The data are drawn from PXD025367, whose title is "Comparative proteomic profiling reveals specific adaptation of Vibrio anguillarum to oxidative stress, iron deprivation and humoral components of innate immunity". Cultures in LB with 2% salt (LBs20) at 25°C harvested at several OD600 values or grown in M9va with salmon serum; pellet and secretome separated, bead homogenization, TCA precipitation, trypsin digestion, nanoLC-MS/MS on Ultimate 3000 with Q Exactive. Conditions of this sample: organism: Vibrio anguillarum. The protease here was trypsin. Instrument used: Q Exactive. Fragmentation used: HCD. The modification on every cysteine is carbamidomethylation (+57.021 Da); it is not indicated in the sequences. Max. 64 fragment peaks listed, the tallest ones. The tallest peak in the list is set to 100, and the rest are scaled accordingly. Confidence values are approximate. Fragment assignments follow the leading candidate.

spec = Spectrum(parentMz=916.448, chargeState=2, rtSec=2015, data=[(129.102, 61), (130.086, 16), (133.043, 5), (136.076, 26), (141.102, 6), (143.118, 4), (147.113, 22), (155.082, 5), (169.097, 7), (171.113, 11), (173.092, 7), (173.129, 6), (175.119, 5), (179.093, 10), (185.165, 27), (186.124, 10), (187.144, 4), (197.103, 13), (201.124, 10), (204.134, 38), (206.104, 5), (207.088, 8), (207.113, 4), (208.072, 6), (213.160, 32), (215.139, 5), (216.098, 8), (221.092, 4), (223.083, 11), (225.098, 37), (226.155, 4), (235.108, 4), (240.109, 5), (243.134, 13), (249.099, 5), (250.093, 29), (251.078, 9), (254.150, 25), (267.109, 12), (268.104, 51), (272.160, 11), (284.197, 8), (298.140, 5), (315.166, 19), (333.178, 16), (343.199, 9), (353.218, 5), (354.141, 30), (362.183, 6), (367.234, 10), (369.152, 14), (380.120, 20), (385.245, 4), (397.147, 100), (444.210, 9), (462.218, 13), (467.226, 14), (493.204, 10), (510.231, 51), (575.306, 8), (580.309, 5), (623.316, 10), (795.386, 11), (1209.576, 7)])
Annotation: 147.11 = y1; 204.13 = y2; 333.18 = y3; 462.22 = y4; 575.31 = y5; 795.39 = y7; 1209.58 = y11; 268.10 = b2; 397.15 = b3; 510.23 = b4; 623.32 = b5; 129.10 = y1-H2O; 130.09 = y1-NH3; 186.12 = y2-H2O; 315.17 = y3-H2O; 444.21 = y4-H2O; 250.09 = b2-H2O; 240.11 = a2; 369.15 = a3; 173.13 = internal IS-CO; 201.12 = internal IS; 215.14 = internal EL-CO; 216.10 = internal SQ; 221.09 = internal GY; 243.13 = internal EL; 249.10 = internal HE-H2O; 267.11 = internal HE; 136.08 = immonium Y
ID: [Carbamyl]-SHELISQAQGYLEEGK [90%]
Monoisotopic mass: 1830.8748 Da
Explained intensity: 60%
Cleavages seen: 10 of 15
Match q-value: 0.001
Precursor neutral mass: 1830.881 Da
Order not fixed by the main ion series: S1-H2, S6-Q9, G10-Y11